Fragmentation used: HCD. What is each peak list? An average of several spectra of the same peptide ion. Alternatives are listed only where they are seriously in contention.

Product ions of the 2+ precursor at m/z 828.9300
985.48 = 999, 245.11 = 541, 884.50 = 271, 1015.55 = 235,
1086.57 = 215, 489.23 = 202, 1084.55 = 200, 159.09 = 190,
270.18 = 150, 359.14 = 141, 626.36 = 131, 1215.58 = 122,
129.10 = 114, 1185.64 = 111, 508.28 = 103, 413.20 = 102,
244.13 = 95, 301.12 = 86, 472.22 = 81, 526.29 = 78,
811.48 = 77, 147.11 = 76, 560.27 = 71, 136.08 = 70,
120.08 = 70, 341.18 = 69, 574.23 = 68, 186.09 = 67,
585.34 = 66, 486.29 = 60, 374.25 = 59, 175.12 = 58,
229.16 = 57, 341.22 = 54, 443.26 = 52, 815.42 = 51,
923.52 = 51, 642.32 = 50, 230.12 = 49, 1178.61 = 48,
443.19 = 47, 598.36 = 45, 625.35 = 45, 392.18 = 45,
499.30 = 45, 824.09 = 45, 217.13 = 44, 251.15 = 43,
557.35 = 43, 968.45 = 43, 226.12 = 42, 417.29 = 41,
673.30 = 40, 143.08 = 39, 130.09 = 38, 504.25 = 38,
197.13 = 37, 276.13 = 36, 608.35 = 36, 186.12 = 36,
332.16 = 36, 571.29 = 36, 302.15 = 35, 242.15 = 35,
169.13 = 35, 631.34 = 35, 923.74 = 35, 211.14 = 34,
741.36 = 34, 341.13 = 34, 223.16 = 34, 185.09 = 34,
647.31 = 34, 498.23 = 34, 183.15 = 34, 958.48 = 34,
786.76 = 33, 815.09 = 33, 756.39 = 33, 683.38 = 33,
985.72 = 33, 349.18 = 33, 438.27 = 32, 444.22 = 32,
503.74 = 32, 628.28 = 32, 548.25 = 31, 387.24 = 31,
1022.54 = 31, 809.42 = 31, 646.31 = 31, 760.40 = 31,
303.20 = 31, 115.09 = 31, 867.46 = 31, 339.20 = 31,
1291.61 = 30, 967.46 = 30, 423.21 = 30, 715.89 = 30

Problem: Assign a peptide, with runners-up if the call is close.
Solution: GDWLVAMPQGLDARK
Confidence: confident, 99%

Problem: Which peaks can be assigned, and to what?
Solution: 129.10 [y1-H2O]; 130.09 [y1-NH3]; 147.11 [y1]; 159.09 [immonium W]; 302.15 [internal VAM]; 341.13 [b3-H2O]; 359.14 [b3]; 374.25 [y3]; 444.22 [a4]; 472.22 [b4]; 508.28 [y9^2]; 571.29 [b5]; 585.34 [y5-NH3]; 642.32 [b6]; 867.46 [y8-NH3]; 884.50 [y8]; 1015.55 [y9]; 1086.57 [y10]; 1185.64 [y11]